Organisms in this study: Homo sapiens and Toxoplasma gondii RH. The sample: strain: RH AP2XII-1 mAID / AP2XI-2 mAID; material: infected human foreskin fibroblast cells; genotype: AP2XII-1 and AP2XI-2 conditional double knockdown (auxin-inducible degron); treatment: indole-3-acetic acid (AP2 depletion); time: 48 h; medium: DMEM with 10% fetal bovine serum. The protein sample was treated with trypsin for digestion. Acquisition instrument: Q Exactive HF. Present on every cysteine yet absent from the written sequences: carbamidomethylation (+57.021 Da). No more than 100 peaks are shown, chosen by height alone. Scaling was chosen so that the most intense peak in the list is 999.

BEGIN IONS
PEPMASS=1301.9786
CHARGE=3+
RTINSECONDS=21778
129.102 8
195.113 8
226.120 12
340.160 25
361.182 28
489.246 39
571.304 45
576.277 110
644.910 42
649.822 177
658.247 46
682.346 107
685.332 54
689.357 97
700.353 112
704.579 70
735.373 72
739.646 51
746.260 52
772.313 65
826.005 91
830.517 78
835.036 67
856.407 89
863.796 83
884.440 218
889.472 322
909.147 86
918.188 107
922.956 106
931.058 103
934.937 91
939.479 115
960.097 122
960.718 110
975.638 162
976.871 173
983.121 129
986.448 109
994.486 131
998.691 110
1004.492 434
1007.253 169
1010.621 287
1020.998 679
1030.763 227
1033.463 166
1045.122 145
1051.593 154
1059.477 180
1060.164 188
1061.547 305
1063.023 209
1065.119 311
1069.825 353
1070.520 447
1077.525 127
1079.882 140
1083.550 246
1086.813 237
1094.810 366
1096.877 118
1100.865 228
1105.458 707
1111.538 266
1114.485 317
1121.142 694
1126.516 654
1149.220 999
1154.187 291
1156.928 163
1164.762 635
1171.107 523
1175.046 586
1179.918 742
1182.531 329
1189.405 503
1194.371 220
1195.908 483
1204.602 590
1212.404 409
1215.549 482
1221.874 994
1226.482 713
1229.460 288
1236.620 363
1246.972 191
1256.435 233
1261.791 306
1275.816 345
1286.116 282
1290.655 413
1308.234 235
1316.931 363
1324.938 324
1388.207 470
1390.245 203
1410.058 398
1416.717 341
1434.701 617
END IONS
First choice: EEALKEPAAM[+15.9949]VAAVTATVWQQNDETTVDSLLSQGER
How sure: good
PTMs: oxidation on M10
Elemental formula: C165H267N45O62S
Calculated monoisotopic mass: 3902.8844 Da
Precursor error: +7.6 ppm
Explained intensity: 11%
Bond coverage: 11 of 35
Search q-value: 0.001
Species: Toxoplasma gondii
Measured neutral mass: 3902.914 Da
Order not shown by the fragments: E1-K5, P7-A9, M10-D23, E24-T25, T26-V27, S29-L30, G34-R36
Fragment matches:
y13	1434.701
y11	1204.602
y9	1004.492
y13-H2O	1416.717
y8	889.472
b9	939.479
b6	700.353
y5	576.277
b6-H2O	682.346
y6	689.357
b5	571.304
y4	489.246
y3	361.182